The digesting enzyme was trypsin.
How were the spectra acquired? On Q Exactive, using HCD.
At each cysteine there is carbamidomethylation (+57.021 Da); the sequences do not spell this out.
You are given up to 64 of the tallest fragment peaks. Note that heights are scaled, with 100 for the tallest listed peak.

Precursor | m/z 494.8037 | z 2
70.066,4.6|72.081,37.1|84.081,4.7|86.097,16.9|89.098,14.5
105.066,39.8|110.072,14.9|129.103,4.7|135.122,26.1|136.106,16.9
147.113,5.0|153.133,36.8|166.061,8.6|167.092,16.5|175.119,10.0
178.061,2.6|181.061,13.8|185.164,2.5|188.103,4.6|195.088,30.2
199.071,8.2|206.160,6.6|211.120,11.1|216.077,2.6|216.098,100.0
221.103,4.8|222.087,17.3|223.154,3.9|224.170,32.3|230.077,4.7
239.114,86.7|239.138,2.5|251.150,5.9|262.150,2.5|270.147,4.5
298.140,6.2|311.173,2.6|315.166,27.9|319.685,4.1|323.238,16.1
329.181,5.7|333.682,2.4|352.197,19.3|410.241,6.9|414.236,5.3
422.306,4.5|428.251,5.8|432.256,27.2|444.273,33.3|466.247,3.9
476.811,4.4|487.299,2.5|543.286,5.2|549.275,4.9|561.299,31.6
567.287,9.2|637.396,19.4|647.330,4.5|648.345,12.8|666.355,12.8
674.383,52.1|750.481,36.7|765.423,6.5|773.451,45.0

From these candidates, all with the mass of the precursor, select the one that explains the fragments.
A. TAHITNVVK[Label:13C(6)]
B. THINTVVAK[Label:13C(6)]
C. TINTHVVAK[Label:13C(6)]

B. How many b and y ions match? 2 for A, 13 for B and 10 for C.

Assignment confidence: high
Matched peaks: int. NT 216.10; b2 239.11; immonium V 72.08; y1 153.13; y7 750.48; y8 2+ 444.27; y2 224.17; int. NTV 315.17; y1-H2O 135.12; y6 637.40; b3 352.20; immonium L/I 86.10; y1-NH3 136.11; y3 323.24; immonium H 110.07; b6-H2O 648.35; b6 666.36; a2 211.12; b5 567.29; y2-H2O 206.16; b7 765.42; int. HI 251.15; int. INTV 428.25; int. INT 329.18; int. NTVV 414.24; b5-H2O 549.28; b2-H2O 221.10; int. NT-CO 188.10; y4 422.31; int. HI-CO 223.15; int. INT-H2O 311.17; b6 2+ 333.68